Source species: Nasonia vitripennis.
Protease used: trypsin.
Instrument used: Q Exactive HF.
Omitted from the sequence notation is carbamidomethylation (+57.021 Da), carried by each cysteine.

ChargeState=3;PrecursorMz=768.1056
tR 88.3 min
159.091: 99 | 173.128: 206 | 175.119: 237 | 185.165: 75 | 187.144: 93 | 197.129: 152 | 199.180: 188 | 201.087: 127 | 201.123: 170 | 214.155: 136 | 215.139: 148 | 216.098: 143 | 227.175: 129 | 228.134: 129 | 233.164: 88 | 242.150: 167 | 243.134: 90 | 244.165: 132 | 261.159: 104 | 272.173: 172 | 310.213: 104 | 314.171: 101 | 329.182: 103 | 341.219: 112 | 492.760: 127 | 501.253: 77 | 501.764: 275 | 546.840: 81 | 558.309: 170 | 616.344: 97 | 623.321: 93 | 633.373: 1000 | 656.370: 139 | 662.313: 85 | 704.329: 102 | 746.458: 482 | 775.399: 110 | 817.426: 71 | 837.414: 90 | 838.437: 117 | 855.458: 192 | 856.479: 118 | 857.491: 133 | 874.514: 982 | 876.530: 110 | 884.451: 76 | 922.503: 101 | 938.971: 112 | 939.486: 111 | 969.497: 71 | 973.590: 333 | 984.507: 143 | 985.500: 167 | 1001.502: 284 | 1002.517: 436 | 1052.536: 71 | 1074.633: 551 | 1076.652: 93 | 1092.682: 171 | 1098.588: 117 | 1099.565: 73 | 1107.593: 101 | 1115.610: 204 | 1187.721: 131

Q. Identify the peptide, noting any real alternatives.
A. QLVKDAAEFLLTVQLPTFIR
Chance of being right: 0.90
Close rivals: none

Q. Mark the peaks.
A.
- y1, 175.119
- y5, 633.373
- y6, 746.458
- y7, 874.514
- y8, 973.590
- y9, 1074.633
- y10, 1187.721
- b2, 242.150
- b3, 341.219
- b8, 855.458
- b9, 1002.517
- b9^2, 501.764
- b10, 1115.610
- b10^2, 558.309
- y5-NH3, 616.344
- y7-NH3, 857.491
- b8-NH3, 838.437
- b9-H2O, 984.507
- b9-NH3, 985.500
- b9-H2O^2, 492.760
- b10-NH3, 1098.588
- b12-H2O^2, 656.370
- a2, 214.155
- internal-TV-CO, 173.128
- internal-LT-CO, 187.144
- internal-LT-H2O, 197.129
- internal-LL-CO, 199.180
- internal-AE, 201.087
- internal-TV, 201.123
- internal-LT, 215.139
- internal-LL, 227.175
- internal-VQ, 228.134
- internal-FL-CO, 233.164
- internal-FL, 261.159
- internal-TVQ, 329.182

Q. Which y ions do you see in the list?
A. y1, y5, y6, y7, y8, y9 and y10.

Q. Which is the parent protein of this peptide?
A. Clustered mitochondria protein homolog (A0A7M7GCA3), residues 822 to 841.

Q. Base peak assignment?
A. The ion y5 gives the peak at m/z 633.373; it corresponds to the last 5 residues (PTFIR), charge 1+.

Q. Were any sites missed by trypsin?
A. missed=1; after K4.